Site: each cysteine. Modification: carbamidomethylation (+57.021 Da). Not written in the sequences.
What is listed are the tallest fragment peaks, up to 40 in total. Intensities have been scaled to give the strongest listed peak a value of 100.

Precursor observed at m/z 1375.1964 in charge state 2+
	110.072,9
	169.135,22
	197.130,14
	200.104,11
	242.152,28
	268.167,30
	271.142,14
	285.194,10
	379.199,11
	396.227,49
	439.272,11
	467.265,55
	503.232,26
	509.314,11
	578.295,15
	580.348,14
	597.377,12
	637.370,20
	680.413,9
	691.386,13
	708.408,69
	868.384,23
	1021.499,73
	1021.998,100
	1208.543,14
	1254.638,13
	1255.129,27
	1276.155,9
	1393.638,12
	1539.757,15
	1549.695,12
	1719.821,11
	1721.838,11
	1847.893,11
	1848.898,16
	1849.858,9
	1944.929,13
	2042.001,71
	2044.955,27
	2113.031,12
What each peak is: 503.23 y5 | 868.38 y8 | 1208.54 y11 | 1393.64 y13 | 1549.70 y15 | 1719.82 y17 | 1847.89 y19 | 1944.93 y20 | 2042.00 y21 | 1021.50 y21 2+ | 2113.03 y22 | 1254.64 y26 2+ | 242.15 b2 | 509.31 b5 | 637.37 b6 | 708.41 b7 | 691.39 b7-NH3 | 680.41 a7 | 169.14 internal-PV-CO | 197.13 internal-PV | 200.10 internal-AQ | 268.17 internal-PVA | 271.14 internal-AQA | 396.23 internal-QPVA | 467.27 internal-PVAQA | 110.07 imm. H | 1022.00 y21 2+ iso1 | 1848.90 y19 iso1
Candidates, best first:
* LQPVAQAPPGAGLGVGQGPWPMHPAGMQ	90%
Elemental formula: C123H189N35O33S2; Monoisotopic mass: 2748.3628 Da; Explained intensity: 82%; Cleavages seen: 12 of 27; From protein: Interferon regulatory factor 5 (IRF5, Q13568); Taxon: Homo sapiens; Neutral mass: 2748.378 Da; Order not shown by the fragments: L1-Q2, P3-A5, G10-A11, G12-L13, G14-V15, G16-Q17, G18-W20, P21-H23, P24-Q28

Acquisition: The sample originates from Homo sapiens. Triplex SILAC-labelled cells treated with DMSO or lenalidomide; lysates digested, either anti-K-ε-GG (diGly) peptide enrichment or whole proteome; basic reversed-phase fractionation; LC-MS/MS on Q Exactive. Experimental condition: extract: whole proteome; method: triplex SILAC (light/medium/heavy), basic reversed-phase fractionation, Q Exactive; silac mix: light DMSO, medium lenalidomide 1 uM, heavy lenalidomide 10 uM; fraction: 21. The fragments were produced by HCD.